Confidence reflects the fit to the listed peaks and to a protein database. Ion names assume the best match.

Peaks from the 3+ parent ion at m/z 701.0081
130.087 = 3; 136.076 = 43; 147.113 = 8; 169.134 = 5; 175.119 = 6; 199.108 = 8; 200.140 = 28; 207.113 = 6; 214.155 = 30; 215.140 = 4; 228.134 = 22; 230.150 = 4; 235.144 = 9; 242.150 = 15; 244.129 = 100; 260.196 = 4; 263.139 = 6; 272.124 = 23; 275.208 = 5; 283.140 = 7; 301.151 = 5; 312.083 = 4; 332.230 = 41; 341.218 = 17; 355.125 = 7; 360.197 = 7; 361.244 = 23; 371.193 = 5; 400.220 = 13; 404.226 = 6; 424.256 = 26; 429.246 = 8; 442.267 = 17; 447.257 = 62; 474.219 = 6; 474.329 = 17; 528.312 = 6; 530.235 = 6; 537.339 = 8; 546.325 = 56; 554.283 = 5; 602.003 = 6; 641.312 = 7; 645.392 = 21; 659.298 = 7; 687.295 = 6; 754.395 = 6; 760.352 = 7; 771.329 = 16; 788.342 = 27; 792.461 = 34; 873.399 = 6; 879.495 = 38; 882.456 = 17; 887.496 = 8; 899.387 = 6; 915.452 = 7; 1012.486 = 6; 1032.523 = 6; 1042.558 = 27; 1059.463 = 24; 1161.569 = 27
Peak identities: {"y1": 147.113, "y2": 275.208, "y3": 332.230, "y4": 447.257, "y5": 546.325, "y6": 645.392, "y7": 792.461, "y8": 879.495, "y9": 1042.558, "y16++": 915.452, "b2": 272.124, "b7": 873.399, "b9": 1059.463, "b9++": 530.235, "y1-NH3": 130.087, "y4-H2O": 429.246, "y5-H2O": 528.312, "a2": 244.129, "int(TK)": 230.150, "int(DGK)": 301.151, "int(VVDG)": 371.193, "int(VDGK)": 400.220, "int(TKED)": 474.219, "imm Y": 136.076}
Peptide call: (+57.02)-DVTKEDQGEYSFVVDGKK
Reliability: 65%
Competing matches: D(+57.02)VTKEDQGEYSFVVDGKK - 5%
Too few site-determining ions to place the modification firmly.
Precursor neutral mass: 2100.002 Da

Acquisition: Organism: Mus musculus. Sample conditions: material: soleus muscle fiber sarcoplasm, laser-microdissected; extract: tryptic digest. Cleavage enzyme: trypsin. The instrument was Q Exactive.